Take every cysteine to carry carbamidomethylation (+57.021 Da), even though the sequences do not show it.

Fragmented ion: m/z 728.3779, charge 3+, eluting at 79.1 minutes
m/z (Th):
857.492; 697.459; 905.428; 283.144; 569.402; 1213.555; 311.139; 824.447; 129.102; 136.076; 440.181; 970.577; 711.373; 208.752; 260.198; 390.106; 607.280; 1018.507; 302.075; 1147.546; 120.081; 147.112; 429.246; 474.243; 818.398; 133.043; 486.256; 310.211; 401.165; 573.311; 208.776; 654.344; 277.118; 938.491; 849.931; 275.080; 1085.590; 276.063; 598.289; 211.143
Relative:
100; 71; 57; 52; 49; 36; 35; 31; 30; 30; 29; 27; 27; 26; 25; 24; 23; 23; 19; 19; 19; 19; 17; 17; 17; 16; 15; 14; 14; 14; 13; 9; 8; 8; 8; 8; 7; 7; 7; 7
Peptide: IKDEPAGINCDICGAPLVIK (confident)
Modified residues: only the fixed ones
Calculated mass: 2182.1126 Da
Backbone bonds with an ion: 12 of 19
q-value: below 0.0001
Annotated peaks:
m/z 129.102: y1-H2O
m/z 133.043: C(cam) immonium
m/z 147.112: y1
m/z 211.143: int PL
m/z 260.198: y2
m/z 275.080: int NC
m/z 276.063: int CD
m/z 310.211: int PLV
m/z 390.106: int NCD
m/z 429.246: y8^2
m/z 486.256: b4
m/z 569.402: y5
m/z 607.280: b11^2
m/z 654.344: b6
m/z 697.459: y7
m/z 711.373: b7
m/z 824.447: b8
m/z 857.492: y8
m/z 938.491: b9
m/z 970.577: y9
m/z 1085.590: y10
m/z 1213.555: b11
Another precursor seems to contribute: YFEISNMVQNGR [z=2] - b2 311.139, b3 440.181, y4 474.243, y5 573.311, y7 818.398, y8 905.428, y9 1018.507, y10 1147.546

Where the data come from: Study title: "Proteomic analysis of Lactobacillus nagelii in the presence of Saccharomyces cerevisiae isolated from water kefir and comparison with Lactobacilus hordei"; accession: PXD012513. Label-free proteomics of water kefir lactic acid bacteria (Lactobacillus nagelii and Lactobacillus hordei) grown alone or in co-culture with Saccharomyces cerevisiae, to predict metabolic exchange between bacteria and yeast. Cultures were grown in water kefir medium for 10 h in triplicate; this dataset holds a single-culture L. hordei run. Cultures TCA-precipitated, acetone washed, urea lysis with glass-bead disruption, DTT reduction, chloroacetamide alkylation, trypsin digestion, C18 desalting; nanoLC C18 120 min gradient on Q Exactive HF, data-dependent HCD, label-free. The protein sample was treated with trypsin for digestion. The mass spectrometer used was Q Exactive HF, with HCD as the fragmentation method.